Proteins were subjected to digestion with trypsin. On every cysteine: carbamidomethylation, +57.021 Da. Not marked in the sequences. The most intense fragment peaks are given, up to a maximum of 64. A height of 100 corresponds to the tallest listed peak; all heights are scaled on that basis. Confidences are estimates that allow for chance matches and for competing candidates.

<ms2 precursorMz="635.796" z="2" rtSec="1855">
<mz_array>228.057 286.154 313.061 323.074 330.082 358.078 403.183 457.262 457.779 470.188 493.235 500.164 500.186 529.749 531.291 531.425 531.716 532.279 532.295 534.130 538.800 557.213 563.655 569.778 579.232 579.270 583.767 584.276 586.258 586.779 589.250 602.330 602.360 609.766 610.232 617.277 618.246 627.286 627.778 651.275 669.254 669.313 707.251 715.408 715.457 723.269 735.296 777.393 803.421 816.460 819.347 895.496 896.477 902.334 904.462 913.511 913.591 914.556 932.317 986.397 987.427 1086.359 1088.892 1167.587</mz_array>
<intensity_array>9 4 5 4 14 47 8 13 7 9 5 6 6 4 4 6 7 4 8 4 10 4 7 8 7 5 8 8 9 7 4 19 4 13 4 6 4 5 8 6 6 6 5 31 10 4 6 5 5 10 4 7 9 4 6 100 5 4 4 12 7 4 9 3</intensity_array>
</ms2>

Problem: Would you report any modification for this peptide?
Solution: Yes. Mods: phosphorylation on Y2.

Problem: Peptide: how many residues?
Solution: Number of residues: 10.

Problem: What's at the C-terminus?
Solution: Arginine, i.e. R.

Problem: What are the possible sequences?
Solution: NY[+79.9663]PTLANIER, probability 99%

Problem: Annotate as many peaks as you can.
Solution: 531.291 [y(4)]; 602.330 [y(5)]; 715.408 [y(6)]; 816.460 [y(7)]; 913.511 [y(8)]; 457.262 [y(8)++]; 358.078 [b(2)]; 669.254 [b(5)]; 286.154 [y(2)-H2O]; 895.496 [y(8)-H2O]; 896.477 [y(8)-NH3]; 569.778 [y(9)-H2O++]; 723.269 [b(6)-NH3]; 330.082 [a(2)]; 627.286 [precursor-NH3++]